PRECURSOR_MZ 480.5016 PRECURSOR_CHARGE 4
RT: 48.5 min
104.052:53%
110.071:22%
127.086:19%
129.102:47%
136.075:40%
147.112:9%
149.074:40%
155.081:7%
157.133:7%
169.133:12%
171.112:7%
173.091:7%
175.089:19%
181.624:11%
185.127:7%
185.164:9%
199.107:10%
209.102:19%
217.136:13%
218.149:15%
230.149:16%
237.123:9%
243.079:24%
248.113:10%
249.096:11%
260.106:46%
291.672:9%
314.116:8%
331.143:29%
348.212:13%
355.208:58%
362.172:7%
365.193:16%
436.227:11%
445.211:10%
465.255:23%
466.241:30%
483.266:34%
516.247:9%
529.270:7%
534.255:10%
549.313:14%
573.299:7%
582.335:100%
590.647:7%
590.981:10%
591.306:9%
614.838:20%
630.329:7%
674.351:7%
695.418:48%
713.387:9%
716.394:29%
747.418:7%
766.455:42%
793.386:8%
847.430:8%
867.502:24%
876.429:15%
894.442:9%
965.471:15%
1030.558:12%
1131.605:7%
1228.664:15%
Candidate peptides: {"MQAMTKPTYTAIVQHAK": "firm, 99%"}
Chemical formula: C84H139N23O24S2
Calculated monoisotopic mass: 1917.9805 Da
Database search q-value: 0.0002
Observed mass: 1917.977 Da
Peak assignments: 104.052 is imm M, 110.071 is imm H, 129.102 is y1-18, 136.075 is imm Y, 147.112 is y1, 155.081 is int. TA-18, 157.133 is int. AI-28, 171.112 is int. PT-28, 173.091 is int. TA, 185.127 is int. AI, 199.107 is int. PT, 209.102 is int. HA, 218.149 is y2, 230.149 is int. TK, 243.079 is b2-17, 260.106 is b2, 291.672 is y5^2, 314.116 is b3-17, 331.143 is b3, 348.212 is y6^2, 355.208 is y3, 362.172 is int. PTY, 365.193 is int. VQH, 436.227 is int. VQHA, 465.255 is y4-18, 466.241 is y4-17, 483.266 is y4, 534.255 is int. PTYTA, 582.335 is y5, 614.838 is y11^2, 695.418 is y6, 766.455 is y7, 867.502 is y8, 1030.558 is y9, 1131.605 is y10, 1228.664 is y11

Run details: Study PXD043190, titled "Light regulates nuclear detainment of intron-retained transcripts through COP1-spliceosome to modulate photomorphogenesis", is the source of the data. The sample was sourced from Arabidopsis thaliana. Sample conditions: genotype: DCS3 overexpression (HA tag); treatment: immunoprecipitation bait DCS3 (HA tag). The enzyme used for digestion was trypsin. Acquisition details: instrument Orbitrap Fusion, fragmentation HCD.